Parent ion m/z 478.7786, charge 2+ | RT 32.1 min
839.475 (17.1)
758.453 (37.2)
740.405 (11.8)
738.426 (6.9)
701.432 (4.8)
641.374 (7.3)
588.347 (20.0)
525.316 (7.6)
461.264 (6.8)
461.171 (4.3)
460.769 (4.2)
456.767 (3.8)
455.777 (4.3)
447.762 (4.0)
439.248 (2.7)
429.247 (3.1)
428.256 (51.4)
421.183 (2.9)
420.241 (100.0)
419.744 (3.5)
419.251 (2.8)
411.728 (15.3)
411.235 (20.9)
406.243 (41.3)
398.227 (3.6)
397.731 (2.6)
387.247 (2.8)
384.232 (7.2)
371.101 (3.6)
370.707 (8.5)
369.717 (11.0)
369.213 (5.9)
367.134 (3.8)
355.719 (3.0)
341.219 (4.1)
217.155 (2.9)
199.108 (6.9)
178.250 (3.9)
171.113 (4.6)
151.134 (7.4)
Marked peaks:
a2: 171.113
b2: 199.108
y2: 217.155
a4: 341.219
b4: 369.213
b7^2: 370.707
b8-18^2: 411.235
b8-17^2: 411.728
y8-18^2: 419.251
y8-17^2: 419.744
b8^2: 420.241
y8^2: 428.256
b5: 525.316
y5: 588.347
y6: 701.432
b7: 740.405
y7: 758.453
b8: 839.475
Peptide: TPGIRTNVV, probability 0.99
Chemical formula: C41H73N13O13; Calculated mass: 955.5451 Da; Taxon: Homo sapiens; Order taken from the database: T6-N7

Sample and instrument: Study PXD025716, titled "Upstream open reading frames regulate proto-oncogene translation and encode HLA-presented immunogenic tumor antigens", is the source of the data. The origin of the sample is Homo sapiens. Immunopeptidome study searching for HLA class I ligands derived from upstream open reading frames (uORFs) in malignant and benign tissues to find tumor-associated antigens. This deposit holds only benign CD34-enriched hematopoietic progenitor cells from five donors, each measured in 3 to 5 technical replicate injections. Sample details: material: CD34-enriched hematopoietic progenitor cells from mobilized blood; clinical group: benign (no hematological malignancy); extract: HLA class I peptides (W6/32 immunoaffinity); method: nano-LC-MS/MS, Orbitrap Fusion Lumos, CID, positive. No protease digestion was performed before the peptides were measured. Ions fragmented via CID.